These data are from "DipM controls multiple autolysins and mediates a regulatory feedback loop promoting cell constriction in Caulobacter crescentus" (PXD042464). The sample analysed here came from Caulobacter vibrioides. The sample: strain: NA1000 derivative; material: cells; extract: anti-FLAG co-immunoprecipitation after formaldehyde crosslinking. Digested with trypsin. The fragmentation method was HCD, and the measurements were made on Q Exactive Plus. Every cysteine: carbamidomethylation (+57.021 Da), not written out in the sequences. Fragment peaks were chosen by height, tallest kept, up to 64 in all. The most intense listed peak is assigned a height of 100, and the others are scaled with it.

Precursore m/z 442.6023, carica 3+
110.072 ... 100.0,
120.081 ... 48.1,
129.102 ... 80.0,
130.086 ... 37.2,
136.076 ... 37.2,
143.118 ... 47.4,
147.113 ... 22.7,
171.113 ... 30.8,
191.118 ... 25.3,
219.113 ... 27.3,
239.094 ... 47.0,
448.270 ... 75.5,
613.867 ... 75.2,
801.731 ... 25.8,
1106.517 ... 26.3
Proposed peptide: VAFLHLEKLGAK
Confidence in the match: high
Calculated monoisotopic mass: 1324.7867 Da | Mass error: -1.2 ppm | Bond coverage: 4 of 11 | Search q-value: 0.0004 | Protein: Adenosylhomocysteinase (ahcY, Q9ABH0) | Residues: 425-436 | Organism: Caulobacter vibrioides
Matched peaks: 110.072 (H immonium), 120.081 (F immonium), 129.102 (y(1)-H2O), 130.086 (y(1)-NH3), 143.118 (a(2)), 147.113 (y(1)), 171.113 (b(2)), 191.118 (int. AF-CO), 219.113 (int. AF), 448.270 (y(8)^2+), 613.867 (y(11)^2+)